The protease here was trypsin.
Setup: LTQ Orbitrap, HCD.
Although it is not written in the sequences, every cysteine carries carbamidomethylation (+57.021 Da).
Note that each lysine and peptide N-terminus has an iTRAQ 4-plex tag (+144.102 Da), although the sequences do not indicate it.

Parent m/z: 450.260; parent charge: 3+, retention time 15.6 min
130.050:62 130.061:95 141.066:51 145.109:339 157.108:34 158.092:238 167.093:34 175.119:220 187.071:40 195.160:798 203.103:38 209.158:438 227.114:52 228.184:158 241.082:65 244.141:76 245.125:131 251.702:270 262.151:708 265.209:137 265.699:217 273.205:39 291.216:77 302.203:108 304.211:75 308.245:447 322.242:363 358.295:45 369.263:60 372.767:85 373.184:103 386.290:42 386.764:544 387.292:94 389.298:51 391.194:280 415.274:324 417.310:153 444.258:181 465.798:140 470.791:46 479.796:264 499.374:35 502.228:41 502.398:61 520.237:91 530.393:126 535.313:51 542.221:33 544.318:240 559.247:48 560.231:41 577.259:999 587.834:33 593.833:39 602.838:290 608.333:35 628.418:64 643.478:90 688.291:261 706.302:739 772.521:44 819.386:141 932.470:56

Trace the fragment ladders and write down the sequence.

With a charge of 3+, the precursor at m/z 450.260 amounts to 1347.758 Da as a neutral molecule.

y series, C-terminal residue first, counted from water plus a proton (19.018):
y1 175.119: +156.101 = R
y2 262.151: +87.032 = S
y3 391.194: +129.043 = E
y4 520.237: +129.043 = E
y5 577.259: +57.022 = G
y6 706.302: +129.043 = E
y7 819.386: +113.084 = L/I
y8 932.470: +113.084 = L/I
Subtract the last y ion from the whole peptide (MH+): 416.30 = K(+144.10) with the terminal +144.10

b series, reading in from the N-terminus, initial value a proton (1.007):
b1 417.310: +416.303 = K(+144.10) with the terminal +144.10
b2 530.393: +113.083 = L/I
b3 643.478: +113.085 = L/I
b4 772.521: +129.043 = E

Assigned peptide KLLEGEESR, theoretical mass 1347.760 Da. Telling L from I takes more than these masses.

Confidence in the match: very high, 99%
Peak assignments: y5 577.259, y6 706.302, y2 262.151, b4++ 386.764, b1++ 209.158, b3++ 322.242, cleaved tag 145.109, b5++ 415.274, y3 391.194, b6++ 479.796, y6-H2O 688.291, b7++ 544.318, y1-NH3 158.092, y1 175.119, b2++ 265.699, precursor-H2O+++ 444.258, b1 417.310, y7 819.386, y2-NH3 245.125, b2 530.393, y3-H2O 373.184, y4 520.237, b3 643.478, y2-H2O 244.141, a2 502.398, y8 932.470, b7-H2O++ 535.313, y5-H2O 559.247, b6-H2O++ 470.791, b4 772.521, y4-H2O 502.228, y5-NH3 560.231, internal EG 187.071, y1-H2O 157.108, b8++ 587.834